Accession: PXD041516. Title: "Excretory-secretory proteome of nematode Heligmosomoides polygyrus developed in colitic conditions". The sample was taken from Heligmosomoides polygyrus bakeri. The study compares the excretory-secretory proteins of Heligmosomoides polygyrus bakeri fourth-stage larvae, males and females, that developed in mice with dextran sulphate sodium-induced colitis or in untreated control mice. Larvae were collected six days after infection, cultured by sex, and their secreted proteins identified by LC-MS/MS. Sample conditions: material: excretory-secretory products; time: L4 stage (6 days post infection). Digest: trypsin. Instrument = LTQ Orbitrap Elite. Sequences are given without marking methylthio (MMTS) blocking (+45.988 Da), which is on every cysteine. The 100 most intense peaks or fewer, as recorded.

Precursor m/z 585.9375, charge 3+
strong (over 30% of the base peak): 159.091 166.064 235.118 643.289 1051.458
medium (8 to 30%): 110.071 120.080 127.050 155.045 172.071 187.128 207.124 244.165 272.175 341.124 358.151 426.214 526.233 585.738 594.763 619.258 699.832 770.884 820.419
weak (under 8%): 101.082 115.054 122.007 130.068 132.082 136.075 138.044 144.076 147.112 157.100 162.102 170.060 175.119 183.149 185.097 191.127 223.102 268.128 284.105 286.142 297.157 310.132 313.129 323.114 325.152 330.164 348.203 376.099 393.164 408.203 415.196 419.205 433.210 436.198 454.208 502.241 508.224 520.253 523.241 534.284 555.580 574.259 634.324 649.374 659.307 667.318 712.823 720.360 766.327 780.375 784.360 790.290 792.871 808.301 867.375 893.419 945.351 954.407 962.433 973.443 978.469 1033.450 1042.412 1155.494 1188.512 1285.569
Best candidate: GNWIPHPSTFPECPK
Confidence in the match: almost certain
Monoisotopic mass: 1754.7909 Da
Share of listed intensity explained: 68%
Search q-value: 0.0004
Fragment ions: imm(H) (110.071) | imm(F) (120.080) | a2 (144.076) | y1 (147.112) | b2-NH3 (155.045) | imm(W) (159.091) | b2 (172.071) | internal PH-CO (207.124) | internal PH (235.118) | y2 (244.165) | internal PST-H2O (268.128) | internal PST (286.142) | y5^2+ (310.132) | b3-NH3 (341.124) | internal IPH (348.203) | b3 (358.151) | internal PEC (376.099) | y3 (393.164) | internal PHPS (419.205) | internal PSTF (433.210) | b4-NH3 (454.208) | internal PHPST (520.253) | y9^2+ (526.233) | internal WIPH (534.284) | y10^2+ (594.763) | y5 (619.258) | y11^2+ (643.289) | internal PSTFPE (659.307) | internal PHPSTF (667.318) | y12^2+ (699.832) | y6 (766.327) | y13-NH3^2+ (784.360) | y13^2+ (792.871) | y7 (867.375) | y8 (954.407) | y9-H2O (1033.450) | y9 (1051.458) | y10 (1188.512) | y11 (1285.569)